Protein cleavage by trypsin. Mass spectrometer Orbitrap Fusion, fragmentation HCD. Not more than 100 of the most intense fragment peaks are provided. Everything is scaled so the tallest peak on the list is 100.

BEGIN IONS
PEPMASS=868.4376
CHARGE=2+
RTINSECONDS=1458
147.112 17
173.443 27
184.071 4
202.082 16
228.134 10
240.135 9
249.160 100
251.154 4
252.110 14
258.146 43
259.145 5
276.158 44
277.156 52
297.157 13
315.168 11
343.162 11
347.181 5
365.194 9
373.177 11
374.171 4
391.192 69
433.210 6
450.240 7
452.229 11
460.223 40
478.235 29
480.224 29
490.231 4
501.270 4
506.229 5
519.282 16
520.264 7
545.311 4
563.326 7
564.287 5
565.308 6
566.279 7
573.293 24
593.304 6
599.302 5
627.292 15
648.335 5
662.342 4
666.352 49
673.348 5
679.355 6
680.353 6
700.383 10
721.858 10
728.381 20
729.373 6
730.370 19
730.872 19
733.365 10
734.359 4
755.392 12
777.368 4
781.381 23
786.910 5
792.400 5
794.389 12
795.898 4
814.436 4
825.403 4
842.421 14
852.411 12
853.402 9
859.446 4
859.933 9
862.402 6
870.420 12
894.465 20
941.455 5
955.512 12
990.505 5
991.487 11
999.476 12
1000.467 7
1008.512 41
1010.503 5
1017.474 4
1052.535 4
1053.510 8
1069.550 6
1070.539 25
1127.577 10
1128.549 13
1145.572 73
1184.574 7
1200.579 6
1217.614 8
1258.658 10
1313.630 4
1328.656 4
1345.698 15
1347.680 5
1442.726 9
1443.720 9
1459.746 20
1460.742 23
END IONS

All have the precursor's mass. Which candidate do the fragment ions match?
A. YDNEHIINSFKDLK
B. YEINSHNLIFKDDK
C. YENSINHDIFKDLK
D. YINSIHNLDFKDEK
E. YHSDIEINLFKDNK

Candidate D, YINSIHNLDFKDEK. b and y ions matched to peaks: 2 for A, 4 for B, 3 for C, 24 for D and 2 for E.

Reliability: firm
Peaks accounted for: 147.112 y1, 202.082 internal-NS, 249.160 a2, 251.154 internal-IH, 252.110 internal-HN, 258.146 y2-H2O, 259.145 b2-H2O, 276.158 y2, 277.156 b2, 297.157 internal-INS-H2O, 315.168 internal-INS, 343.162 internal-NLD, 365.194 internal-IHN, 373.177 y3-H2O, 374.171 b3-NH3, 391.192 y3, 450.240 a4, 452.229 internal-NSIH, 460.223 b4-H2O, 478.235 b4, 480.224 internal-HNLD, 501.270 y4-H2O, 506.229 internal-DFKD, 519.282 y4, 564.287 y9-H2O(2+), 573.293 y9(2+), 648.335 y5-H2O, 666.352 y5, 673.348 b11(2+), 700.383 a6, 721.858 b12-H2O(2+), 728.381 b6, 730.370 y12(2+), 730.872 b12(2+), 781.381 y6, 786.910 y13(2+), 825.403 b7-NH3, 842.421 b7, 859.446 precursor-H2O(2+), 859.933 precursor-NH3(2+), 894.465 y7, 955.512 b8, 990.505 y8-H2O, 991.487 y8-NH3, 1008.512 y8, 1052.535 b9-H2O, 1053.510 b9-NH3, 1070.539 b9, 1127.577 y9-H2O, 1128.549 y9-NH3, 1145.572 y9, 1200.579 b10-NH3, 1217.614 b10, 1258.658 y10, 1345.698 b11, 1442.726 b12-H2O, 1443.720 b12-NH3, 1459.746 y12, 1460.742 b12